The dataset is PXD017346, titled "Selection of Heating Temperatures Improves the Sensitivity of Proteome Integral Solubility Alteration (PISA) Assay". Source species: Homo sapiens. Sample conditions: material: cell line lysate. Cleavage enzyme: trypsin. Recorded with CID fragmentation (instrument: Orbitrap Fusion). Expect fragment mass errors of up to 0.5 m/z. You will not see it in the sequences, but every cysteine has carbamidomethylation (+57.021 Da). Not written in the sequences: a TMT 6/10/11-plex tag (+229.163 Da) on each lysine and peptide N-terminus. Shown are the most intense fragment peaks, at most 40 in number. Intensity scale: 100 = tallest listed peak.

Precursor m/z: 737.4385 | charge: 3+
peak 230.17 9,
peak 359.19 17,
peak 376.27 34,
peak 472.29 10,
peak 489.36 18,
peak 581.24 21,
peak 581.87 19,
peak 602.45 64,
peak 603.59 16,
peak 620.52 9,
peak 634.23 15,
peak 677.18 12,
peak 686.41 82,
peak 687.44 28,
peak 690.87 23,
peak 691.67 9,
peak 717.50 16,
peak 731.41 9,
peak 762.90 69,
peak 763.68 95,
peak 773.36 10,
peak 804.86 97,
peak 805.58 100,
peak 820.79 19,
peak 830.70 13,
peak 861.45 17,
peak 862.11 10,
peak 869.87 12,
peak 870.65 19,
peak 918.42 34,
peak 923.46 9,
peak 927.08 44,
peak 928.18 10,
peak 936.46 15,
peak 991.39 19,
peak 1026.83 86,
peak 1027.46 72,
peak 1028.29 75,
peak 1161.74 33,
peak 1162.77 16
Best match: no confident match